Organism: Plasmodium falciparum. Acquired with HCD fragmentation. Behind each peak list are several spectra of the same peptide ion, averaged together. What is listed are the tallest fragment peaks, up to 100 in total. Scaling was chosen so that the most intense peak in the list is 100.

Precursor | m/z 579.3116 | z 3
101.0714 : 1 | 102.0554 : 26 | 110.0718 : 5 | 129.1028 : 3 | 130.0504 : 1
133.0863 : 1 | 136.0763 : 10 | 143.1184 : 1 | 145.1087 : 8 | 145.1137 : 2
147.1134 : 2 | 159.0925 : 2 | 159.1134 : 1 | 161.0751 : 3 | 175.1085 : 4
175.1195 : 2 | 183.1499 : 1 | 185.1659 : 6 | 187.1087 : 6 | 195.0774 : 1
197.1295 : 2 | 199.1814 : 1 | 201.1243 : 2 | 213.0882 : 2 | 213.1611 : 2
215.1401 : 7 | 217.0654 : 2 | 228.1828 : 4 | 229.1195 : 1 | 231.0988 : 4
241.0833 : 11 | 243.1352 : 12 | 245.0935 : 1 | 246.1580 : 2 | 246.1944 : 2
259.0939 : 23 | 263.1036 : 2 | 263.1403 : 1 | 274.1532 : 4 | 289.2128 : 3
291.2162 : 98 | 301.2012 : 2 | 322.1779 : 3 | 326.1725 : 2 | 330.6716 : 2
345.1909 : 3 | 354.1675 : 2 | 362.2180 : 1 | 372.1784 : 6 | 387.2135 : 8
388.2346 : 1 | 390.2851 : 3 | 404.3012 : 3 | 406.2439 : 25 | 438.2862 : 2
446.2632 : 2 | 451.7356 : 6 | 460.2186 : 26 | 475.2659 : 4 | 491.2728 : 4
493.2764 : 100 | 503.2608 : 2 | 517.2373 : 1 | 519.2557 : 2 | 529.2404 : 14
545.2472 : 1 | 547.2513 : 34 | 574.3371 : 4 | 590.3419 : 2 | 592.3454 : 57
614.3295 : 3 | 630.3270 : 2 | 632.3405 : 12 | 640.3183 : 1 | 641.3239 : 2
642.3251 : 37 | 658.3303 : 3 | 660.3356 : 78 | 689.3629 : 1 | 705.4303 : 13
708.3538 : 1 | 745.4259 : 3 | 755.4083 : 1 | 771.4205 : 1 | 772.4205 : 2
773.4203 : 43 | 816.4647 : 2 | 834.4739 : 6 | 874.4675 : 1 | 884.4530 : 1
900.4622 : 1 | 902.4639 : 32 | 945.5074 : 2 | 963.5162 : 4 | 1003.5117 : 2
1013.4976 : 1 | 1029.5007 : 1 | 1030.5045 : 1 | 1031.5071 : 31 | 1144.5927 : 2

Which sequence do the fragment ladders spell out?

Precursor (3+) at m/z 579.3116: neutral mass 1734.913 Da.

y series, C-terminal end first, starting from the mass of water plus a proton (19.018):
y1 291.2162: +272.1984 = K(+144.10)
y2 406.2439: +115.0277 = D
y3 493.2764: +87.0325 = S
y4 592.3454: +99.0690 = V
y5 705.4303: +113.0849 = L/I
y6 834.4739: +129.0436 = E
y7 963.5162: +129.0423 = E
Delta (MH+ - last y): 772.40 = an unresolved gap

b series read N-terminus first; origin at a proton (1.007):
b1 274.1532: +273.1459 = E with the terminal +144.10
b2 345.1909: +71.0377 = A
b3 460.2186: +115.0277 = D
b4 547.2513: +87.0327 = S
b5 660.3356: +113.0843 = L/I
b6 773.4203: +113.0847 = L/I
b7 902.4639: +129.0436 = E
b8 1031.5071: +129.0432 = E
b9 1144.5927: +113.0856 = L/I

For the matched peptide, [+144.1021]-EADSLIEELVSDK[+144.1021], the calculated mass is 1734.913 Da. The masses do not tell L from I, so that choice is not read from the ladders.

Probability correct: 99%
Identified fragments: y1+ (291.22), y2+ (406.24), y3+ (493.28), y4+ (592.35), y5+ (705.43), y6+ (834.47), y7+ (963.52), b1+ (274.15), b2+ (345.19), b3+ (460.22), b4+ (547.25), b5+ (660.34), b6+ (773.42), b7+ (902.46), b8+ (1031.51), b9+ (1144.59), y2-H2O+ (388.23), y3-H2O+ (475.27), y4-H2O+ (574.34), y6-H2O+ (816.46), y7-H2O+ (945.51), b4-H2O+ (529.24), b5-H2O+ (642.33), b6-H2O+ (755.41), b7-H2O+ (884.45), b8-H2O+ (1013.50), a1+ (246.16), a4+ (519.26), a5+ (632.34), a6+ (745.43), a7+ (874.47), a8+ (1003.51), int. VS-CO (159.11), int. LV-CO (185.17), int. VS (187.11), int. SL (201.12), int. LV (213.16), int. IE-CO (215.14), int. EE-CO (231.10), int. EE-H2O (241.08), int. IE (243.14), int. EE (259.09), int. IEE-H2O (354.17), int. IEE (372.18), E immonium (102.06), whole tag (145.11)